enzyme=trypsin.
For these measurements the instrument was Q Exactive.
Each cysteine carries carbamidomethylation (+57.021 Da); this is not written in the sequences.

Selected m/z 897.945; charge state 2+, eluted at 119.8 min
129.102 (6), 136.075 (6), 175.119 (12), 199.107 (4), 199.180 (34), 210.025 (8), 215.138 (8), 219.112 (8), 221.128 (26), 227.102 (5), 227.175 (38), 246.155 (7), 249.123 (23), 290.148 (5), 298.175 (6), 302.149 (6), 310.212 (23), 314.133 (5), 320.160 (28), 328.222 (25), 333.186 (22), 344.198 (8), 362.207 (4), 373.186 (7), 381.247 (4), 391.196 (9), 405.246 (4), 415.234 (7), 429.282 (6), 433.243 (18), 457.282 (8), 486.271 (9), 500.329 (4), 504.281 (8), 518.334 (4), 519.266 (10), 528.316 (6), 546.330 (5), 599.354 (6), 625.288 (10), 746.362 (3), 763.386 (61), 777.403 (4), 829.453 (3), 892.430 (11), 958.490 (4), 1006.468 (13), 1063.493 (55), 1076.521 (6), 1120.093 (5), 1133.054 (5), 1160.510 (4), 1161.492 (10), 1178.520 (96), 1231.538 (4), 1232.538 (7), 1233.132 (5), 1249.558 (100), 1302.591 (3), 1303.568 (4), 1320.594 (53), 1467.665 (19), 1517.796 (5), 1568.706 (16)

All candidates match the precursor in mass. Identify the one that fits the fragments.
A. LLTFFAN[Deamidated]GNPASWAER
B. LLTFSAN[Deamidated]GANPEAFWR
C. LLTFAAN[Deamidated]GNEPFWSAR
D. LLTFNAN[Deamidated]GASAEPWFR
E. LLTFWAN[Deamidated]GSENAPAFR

C
b and y ion matches: 7 for A, 6 for B, 17 for C, 7 for D and 7 for E.

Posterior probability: 0.99
What each peak is:
y(1): 175.119
internal EP-CO: 199.107
a(2): 199.180
internal LT: 215.138
internal FA: 219.112
internal TF-CO: 221.128
internal EP: 227.102
b(2): 227.175
y(2): 246.155
internal TF: 249.123
internal FAA: 290.148
internal TFA-H2O: 302.149
b(3)-H2O: 310.212
internal TFA: 320.160
b(3): 328.222
y(3): 333.186
internal LTF-H2O: 344.198
internal LTF: 362.207
internal TFAA: 391.196
internal LTFA: 433.243
b(4)-H2O: 457.282
a(5): 518.334
y(4): 519.266
b(5)-H2O: 528.316
b(5): 546.330
b(6)-H2O: 599.354
y(11)(2+): 625.288
y(6)-NH3: 746.362
y(6): 763.386
y(7): 892.430
y(8): 1006.468
y(9): 1063.493
y(10)-H2O: 1160.510
y(10)-NH3: 1161.492
y(10): 1178.520
y(11)-H2O: 1231.538
y(11)-NH3: 1232.538
y(11): 1249.558
y(12)-H2O: 1302.591
y(12)-NH3: 1303.568
y(12): 1320.594
y(13): 1467.665
y(14): 1568.706